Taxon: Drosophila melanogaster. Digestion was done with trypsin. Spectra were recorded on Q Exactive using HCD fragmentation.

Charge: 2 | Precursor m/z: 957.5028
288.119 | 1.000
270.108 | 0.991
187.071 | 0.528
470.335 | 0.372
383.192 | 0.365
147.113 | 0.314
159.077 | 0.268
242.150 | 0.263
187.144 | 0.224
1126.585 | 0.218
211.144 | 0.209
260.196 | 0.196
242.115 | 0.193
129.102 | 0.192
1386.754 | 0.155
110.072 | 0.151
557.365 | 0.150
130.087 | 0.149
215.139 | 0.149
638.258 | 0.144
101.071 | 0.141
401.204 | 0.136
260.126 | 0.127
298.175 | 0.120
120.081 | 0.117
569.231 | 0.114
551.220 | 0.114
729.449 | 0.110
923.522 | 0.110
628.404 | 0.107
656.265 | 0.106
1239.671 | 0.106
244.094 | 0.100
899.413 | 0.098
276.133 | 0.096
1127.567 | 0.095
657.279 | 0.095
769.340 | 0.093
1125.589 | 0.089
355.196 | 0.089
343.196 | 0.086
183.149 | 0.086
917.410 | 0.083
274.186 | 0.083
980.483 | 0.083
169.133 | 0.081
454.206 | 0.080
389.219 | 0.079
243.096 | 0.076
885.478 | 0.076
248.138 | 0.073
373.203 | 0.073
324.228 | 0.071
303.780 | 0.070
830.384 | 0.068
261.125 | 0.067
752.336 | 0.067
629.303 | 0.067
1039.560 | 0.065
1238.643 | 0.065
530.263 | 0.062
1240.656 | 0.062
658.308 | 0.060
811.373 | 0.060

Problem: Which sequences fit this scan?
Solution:
  DATLQFLSDGHTASPLIK [99%]

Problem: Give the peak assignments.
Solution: b(3) = 288.119; b(3)-H2O = 270.108; b(2) = 187.071; y(4) = 470.335; b(4)-H2O = 383.192; y(1) = 147.113; a(2) = 159.077; int. LQ = 242.150; int. TL-CO = 187.144; int. PL = 211.144; y(2) = 260.196; y(1)-H2O = 129.102; H immonium = 110.072; y(5) = 557.365; y(1)-NH3 = 130.087; int. TL = 215.139; Q immonium = 101.071; b(4) = 401.204; a(3) = 260.126; int. SPL = 298.175; F immonium = 120.081; y(7) = 729.449; y(9) = 923.522; y(6) = 628.404; int. QF = 276.133; y(11) = 1125.589; int. TLQ = 343.196; int. PL-CO = 183.149; int. LQF = 389.219; int. QF-CO = 248.138; int. PLI = 324.228

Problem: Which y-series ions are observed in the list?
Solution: y1, y2, y4, y5, y6, y7, y9 and y11.

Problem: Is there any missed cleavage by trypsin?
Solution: It has none.

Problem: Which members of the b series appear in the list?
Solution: b2, b3 and b4.

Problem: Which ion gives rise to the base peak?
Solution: The ion observed at m/z 288.119 is b(3). It represents the first 3 residues (DAT), charge 1+.